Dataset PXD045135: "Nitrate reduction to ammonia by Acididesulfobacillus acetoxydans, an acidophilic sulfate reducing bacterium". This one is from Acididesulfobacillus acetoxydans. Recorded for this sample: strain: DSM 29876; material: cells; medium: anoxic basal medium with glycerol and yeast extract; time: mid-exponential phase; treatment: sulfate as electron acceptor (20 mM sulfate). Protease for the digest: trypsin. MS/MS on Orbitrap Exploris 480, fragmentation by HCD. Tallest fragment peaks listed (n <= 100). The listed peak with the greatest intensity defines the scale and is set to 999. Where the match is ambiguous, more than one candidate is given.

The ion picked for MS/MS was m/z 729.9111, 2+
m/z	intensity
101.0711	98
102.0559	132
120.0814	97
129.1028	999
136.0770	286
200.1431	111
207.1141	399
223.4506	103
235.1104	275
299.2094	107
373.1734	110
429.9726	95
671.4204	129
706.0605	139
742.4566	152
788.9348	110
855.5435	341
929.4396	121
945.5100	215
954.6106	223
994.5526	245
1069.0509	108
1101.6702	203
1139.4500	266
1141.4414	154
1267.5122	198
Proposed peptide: GDGQFVLAGNIIVR
Reliability: 90%
Explained intensity: 23%
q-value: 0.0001
From protein: Large ribosomal subunit protein bL27 (rpmA, A0A8S0WDP5)
Precursor neutral mass: 1457.808 Da
Order not fixed by the main ion series: G1-Q4, G9-R14
Peak assignments: 101.0711 = imm. Q, 120.0814 = imm. F, 671.4204 = y6, 742.4566 = y7, 855.5435 = y8, 954.6106 = y9, 1101.6702 = y10